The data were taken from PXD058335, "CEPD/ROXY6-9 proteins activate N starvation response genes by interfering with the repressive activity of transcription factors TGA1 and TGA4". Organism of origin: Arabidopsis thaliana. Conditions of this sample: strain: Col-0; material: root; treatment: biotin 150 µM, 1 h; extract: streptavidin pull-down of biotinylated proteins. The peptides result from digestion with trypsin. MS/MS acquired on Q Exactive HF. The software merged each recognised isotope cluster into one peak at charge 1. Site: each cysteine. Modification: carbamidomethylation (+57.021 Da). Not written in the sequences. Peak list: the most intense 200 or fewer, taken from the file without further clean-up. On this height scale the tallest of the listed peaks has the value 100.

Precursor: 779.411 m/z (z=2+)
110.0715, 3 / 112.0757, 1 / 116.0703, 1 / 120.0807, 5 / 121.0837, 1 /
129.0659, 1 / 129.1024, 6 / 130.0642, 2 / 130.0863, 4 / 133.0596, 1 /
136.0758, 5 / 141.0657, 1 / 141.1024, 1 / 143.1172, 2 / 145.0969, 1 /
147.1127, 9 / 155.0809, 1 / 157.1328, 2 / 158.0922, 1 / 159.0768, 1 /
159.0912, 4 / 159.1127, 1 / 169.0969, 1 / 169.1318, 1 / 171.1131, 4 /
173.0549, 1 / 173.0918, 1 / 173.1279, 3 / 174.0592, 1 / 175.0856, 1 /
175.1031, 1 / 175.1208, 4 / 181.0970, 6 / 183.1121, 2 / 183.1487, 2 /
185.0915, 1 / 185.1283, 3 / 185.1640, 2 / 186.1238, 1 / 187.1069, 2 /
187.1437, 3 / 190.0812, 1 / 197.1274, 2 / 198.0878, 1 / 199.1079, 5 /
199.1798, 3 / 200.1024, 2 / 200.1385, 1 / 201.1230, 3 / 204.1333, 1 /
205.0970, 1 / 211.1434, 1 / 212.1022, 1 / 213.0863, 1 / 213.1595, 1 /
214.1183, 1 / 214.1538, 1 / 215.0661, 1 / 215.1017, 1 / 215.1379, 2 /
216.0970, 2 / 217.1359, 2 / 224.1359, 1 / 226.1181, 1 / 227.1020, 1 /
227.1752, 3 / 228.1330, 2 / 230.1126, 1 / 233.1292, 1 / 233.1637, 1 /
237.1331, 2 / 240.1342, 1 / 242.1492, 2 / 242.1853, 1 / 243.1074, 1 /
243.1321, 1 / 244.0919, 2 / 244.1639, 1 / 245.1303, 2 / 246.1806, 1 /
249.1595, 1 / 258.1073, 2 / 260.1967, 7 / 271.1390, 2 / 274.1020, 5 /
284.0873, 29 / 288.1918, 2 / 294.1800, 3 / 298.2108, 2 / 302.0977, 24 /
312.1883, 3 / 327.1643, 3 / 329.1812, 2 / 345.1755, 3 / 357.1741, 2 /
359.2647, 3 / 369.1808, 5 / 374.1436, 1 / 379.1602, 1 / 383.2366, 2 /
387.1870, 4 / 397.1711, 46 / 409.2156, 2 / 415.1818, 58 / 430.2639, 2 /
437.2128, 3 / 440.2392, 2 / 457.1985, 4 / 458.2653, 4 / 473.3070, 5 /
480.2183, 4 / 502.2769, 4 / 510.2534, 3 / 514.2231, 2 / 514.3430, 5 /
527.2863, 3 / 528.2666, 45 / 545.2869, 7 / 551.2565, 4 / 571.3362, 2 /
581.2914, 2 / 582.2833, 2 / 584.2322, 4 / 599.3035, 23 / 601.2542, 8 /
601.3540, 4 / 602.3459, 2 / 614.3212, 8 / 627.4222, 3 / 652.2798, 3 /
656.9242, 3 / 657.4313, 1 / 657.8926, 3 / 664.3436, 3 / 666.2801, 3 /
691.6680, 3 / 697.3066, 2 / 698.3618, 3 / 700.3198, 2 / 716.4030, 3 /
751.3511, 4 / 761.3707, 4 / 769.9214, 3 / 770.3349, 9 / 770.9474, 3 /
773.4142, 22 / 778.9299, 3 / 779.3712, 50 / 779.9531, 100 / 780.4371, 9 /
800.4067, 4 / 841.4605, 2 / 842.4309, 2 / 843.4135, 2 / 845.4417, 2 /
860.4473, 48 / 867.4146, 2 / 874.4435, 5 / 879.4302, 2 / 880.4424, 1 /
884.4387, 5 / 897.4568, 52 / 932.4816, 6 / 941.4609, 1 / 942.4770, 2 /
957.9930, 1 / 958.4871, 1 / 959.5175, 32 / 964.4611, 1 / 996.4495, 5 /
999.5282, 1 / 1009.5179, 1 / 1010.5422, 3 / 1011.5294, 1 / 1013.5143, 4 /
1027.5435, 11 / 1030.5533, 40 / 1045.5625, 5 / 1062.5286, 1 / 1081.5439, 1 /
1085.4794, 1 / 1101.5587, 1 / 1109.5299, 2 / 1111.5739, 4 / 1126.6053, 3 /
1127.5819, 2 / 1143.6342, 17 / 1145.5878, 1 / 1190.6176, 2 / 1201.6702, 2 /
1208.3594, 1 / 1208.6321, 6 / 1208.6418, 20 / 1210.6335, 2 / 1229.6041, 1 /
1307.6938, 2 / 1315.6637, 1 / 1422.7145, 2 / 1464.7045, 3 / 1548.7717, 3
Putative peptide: [Formyl]-EGSLLAVSGNENVIK (strong, 85%); else another sequence or form (very weak, 15%)
PTMs: formylation on the N-terminus; Theoretical neutral mass: 1556.8046 Da; Matched intensity: 46%; Bond coverage: 13 of 14; Precursor neutral mass: 1556.807 Da
Identified fragments: {"147.11": "y1", "260.20": "y2", "359.26": "y3", "473.31": "y4", "602.35": "y5", "773.41": "y7", "860.45": "y8", "959.52": "y9", "1030.55": "y10", "1143.63": "y11", "215.07": "b2", "302.10": "b3", "415.18": "b4", "528.27": "b5", "599.30": "b6", "842.43": "b9", "129.10": "y1-H2O", "130.09": "y1-NH3", "242.19": "y2-H2O", "843.41": "y8-NH3", "1126.61": "y11-NH3", "284.09": "b3-H2O", "397.17": "b4-H2O", "510.25": "b5-H2O", "581.29": "b6-H2O", "274.10": "a3", "387.19": "a4", "143.12": "internal-AV-CO", "157.13": "internal-LA-CO", "159.11": "internal-VS-CO", "169.10": "internal-VS-H2O", "171.11": "internal-AV", "173.13": "internal-SL-CO", "183.11": "internal-SL-H2O", "185.13": "internal-LA", "185.16": "internal-VI-CO", "186.12": "internal-NV-CO", "187.11": "internal-VS", "199.18": "internal-LL-CO", "201.12": "internal-SL", "213.16": "internal-VI", "214.12": "internal-NV", "216.10": "internal-NE-CO", "227.18": "internal-LL", "244.09": "internal-NE", "298.21": "internal-LLA"}